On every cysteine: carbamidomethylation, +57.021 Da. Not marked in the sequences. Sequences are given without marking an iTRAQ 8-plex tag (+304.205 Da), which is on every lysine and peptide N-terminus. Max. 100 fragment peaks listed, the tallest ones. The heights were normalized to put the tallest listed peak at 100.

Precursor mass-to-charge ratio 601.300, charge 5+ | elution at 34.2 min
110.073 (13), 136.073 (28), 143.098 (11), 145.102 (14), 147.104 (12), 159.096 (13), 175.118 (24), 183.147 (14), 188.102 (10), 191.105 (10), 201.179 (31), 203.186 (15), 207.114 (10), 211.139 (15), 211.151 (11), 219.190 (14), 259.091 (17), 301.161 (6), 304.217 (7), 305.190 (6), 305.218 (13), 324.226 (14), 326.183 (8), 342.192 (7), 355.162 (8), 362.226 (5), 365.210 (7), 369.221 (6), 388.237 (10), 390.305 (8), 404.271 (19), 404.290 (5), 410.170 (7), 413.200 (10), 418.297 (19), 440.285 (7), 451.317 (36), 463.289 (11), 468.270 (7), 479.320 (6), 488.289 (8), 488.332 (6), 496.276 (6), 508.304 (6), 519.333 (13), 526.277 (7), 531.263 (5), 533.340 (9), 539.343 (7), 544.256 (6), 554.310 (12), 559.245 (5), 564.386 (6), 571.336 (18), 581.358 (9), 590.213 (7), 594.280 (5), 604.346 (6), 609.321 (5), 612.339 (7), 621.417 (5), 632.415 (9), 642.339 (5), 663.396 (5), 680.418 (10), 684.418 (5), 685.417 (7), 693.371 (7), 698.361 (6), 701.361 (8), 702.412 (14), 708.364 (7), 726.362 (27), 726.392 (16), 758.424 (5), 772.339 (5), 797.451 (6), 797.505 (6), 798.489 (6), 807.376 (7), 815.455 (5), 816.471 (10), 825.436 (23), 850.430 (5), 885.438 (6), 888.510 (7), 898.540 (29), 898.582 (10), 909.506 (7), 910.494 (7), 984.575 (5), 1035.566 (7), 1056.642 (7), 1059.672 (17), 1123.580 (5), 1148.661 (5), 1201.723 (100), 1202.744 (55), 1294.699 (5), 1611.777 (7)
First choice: YGSNVPLLLMNSFNTHDDTQK
Probability: 90%
Modifications: only the fixed ones; Theoretical neutral mass: 3001.5429 Da; Matched intensity: 17%; Order not fixed by the main ion series: G2-S3, P6-L7, L9-H16, T19-Q20
Fragment matches:
451.317	y1
136.073	Y immonium
726.362	b4
825.436	b5
110.073	H immonium
680.418	y3
708.364	b4-H2O
1035.566	b7
612.339	b3
910.494	y5
440.285	a1
468.270	b1
663.396	y3-NH3
1148.661	b8

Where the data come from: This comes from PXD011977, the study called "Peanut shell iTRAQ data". The sample derives from Arachis hypogaea. Sample details: run type: fraction series; material: shell; extract: high-pH reversed-phase peptide fraction; itraq channels: mixed treatment conditions. Proteins were proteolysed with trypsin. The instrument used was TripleTOF 5600.